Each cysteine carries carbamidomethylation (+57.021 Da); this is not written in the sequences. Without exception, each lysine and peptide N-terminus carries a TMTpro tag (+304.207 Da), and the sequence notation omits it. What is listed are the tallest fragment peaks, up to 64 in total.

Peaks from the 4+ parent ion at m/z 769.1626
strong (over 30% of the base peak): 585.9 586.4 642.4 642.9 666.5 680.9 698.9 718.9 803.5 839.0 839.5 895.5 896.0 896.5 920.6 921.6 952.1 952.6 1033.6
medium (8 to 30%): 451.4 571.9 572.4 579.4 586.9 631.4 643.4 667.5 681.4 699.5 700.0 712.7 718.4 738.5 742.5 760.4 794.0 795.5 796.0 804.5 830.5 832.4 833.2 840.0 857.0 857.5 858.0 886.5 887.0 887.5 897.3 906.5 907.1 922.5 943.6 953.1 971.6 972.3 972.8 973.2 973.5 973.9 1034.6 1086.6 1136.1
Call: LQCVDLHIISNDVCAQVHSQK at M+1 (weak, 50%); LQCVDLHIISN(+0.98)DVCAQVHSQK (very weak, 30%); another sequence or form (very weak, 20%)
Deamidation and a 13C precursor both add about 1 Da.
Precursor neutral mass: 3072.621 Da (M+1 peak)
Fragment annotation, assuming the first: 585.9 (b7 2+), 895.5 (y13 2+), 642.4 (b8 2+), 920.6 (b5), 803.5 (y4), 839.0 (y12 2+), 1033.6 (b6), 680.9 (y15 3+ or y9 2+), 666.5 (y3), 698.9 (b9 2+), 921.6 (b5 iso1), 952.1 (y14 2+), 1034.6 (b6 iso1), 857.0 (b12 2+), 795.5 (y11 2+), 451.4 (y1), 804.5 (y4 iso1), 579.4 (y2), 906.5 (b13 2+), 667.5 (y3 iso1), 742.5 (b10 2+), 738.5 (y10 2+)

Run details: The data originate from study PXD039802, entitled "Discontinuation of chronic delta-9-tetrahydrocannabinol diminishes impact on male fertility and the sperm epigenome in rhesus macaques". Sample organism: Macaca mulatta. The sample: run type: fraction series; material: seminal fluid; mixed conditions: pre-THC, moderate THC, heavy THC and post-discontinuation samples plus pooled reference. The digestion used trypsin. The mass spectrometer was Orbitrap Fusion. Fragments were measured at unit resolution, so match them within 0.5 m/z.